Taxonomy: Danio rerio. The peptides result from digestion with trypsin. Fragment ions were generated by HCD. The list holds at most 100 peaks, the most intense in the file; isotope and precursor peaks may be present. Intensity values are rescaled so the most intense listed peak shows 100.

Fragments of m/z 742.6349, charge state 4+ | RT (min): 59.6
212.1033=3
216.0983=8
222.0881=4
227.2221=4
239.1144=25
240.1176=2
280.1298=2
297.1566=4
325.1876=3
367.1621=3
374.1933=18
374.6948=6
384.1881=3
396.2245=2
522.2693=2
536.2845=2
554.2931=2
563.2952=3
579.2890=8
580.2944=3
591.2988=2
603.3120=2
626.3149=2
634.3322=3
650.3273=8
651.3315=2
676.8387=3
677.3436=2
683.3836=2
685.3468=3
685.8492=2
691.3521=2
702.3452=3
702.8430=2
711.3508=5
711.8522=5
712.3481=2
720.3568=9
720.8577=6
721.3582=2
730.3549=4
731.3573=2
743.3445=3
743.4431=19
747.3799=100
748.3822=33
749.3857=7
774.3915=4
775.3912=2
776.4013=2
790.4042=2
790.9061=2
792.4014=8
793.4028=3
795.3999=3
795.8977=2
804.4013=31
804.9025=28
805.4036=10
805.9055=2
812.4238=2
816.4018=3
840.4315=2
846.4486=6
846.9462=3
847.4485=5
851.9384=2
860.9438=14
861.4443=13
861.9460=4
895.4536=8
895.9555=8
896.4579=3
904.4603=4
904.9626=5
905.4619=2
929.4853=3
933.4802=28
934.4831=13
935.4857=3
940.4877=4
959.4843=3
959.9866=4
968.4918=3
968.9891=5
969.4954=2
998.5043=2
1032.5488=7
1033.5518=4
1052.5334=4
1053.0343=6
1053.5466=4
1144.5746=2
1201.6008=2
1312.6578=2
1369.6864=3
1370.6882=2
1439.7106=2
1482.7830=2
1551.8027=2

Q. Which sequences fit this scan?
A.
  THPNLAGTPPGHATSPALSQVSVPAGPSYR (99%)

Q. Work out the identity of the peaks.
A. 522.2693 = y4 | 579.2890 = y5 | 650.3273 = y6 | 747.3799 = y7 | 374.1933 = y7^2 | 846.4486 = y8 | 933.4802 = y9 | 1032.5488 = y10 | 239.1144 = b2 | 563.2952 = b5 | 634.3322 = b6 | 691.3521 = b7 | 792.4014 = b8 | 626.3149 = b13^2 | 676.8387 = b14^2 | 1439.7106 = b15 | 720.3568 = b15^2 | 804.4013 = b17^2 | 860.9438 = b18^2 | 904.4603 = b19^2 | 603.3120 = b19^3 | 968.4918 = b20^2 | 730.3549 = y7-NH3 | 774.3915 = b8-H2O | 711.3508 = b15-H2O^2 | 795.3999 = b17-H2O^2 | 851.9384 = b18-H2O^2 | 895.4536 = b19-H2O^2 | 959.4843 = b20-H2O^2 | 1052.5334 = b22-H2O^2 | 1053.0343 = b22-NH3^2 | 212.1033 = int. PN | 216.0983 = int. SQ | 325.1876 = int. PNL | 396.2245 = int. PNLA | 554.2931 = int. PNLAGT | 240.1176 = b2 13C | 374.6948 = y7^2 13C | 580.2944 = y5 13C | 651.3315 = y6 13C | 677.3436 = b14^2 13C | 711.8522 = b15-H2O^2 13C | 712.3481 = b15-H2O^2 13C2 | 720.8577 = b15^2 13C | 721.3582 = b15^2 13C2 | 731.3573 = y7-NH3 13C | 748.3822 = y7 13C | 749.3857 = y7 13C2 | 775.3912 = b8-H2O 13C | 776.4013 = b8-H2O 13C2 | 793.4028 = b8 13C | 795.8977 = b17-H2O^2 13C | 804.9025 = b17^2 13C | 805.4036 = b17^2 13C2 | 805.9055 = b17^2 13C3 | 847.4485 = y8 13C | 861.4443 = b18^2 13C | 861.9460 = b18^2 13C2 | 895.9555 = b19-H2O^2 13C | 896.4579 = b19-H2O^2 13C2 | 904.9626 = b19^2 13C | 905.4619 = b19^2 13C2 | 934.4831 = y9 13C | 935.4857 = y9 13C2 | 959.9866 = b20-H2O^2 13C | 968.9891 = b20^2 13C | 969.4954 = b20^2 13C2 | 1033.5518 = y10 13C

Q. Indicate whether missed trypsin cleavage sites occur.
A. Count: 0.

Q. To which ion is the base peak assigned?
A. Peak m/z 747.3799 -> y7: the last 7 residues (PAGPSYR), charge 1+.

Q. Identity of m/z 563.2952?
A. The peak at m/z 563.2952 is b5: the first 5 residues (THPNL), charge 1+.